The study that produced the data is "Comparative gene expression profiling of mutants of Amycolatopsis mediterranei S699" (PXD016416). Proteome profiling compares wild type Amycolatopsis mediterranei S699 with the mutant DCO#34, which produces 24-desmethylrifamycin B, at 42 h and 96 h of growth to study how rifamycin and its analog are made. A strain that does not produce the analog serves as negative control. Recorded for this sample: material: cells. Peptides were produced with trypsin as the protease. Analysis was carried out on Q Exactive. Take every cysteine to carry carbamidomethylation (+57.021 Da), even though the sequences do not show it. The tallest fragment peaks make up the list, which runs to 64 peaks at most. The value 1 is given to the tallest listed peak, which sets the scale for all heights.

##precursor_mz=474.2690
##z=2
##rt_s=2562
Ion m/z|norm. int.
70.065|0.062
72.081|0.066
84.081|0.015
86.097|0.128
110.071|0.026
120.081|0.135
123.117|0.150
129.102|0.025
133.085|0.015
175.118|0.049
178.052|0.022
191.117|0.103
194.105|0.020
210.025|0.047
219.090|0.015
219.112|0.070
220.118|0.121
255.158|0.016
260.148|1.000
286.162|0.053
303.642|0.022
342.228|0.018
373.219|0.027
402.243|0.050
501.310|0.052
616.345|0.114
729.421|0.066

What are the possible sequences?
AFLDVVAGR, high, 99%

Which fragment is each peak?
ion	m/z
imm(V)	72.081
imm(L/I)	86.097
imm(F)	120.081
y1	175.118
a2	191.117
b2	219.112
y4	402.243
y5	501.310
y7	729.421

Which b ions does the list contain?
b2.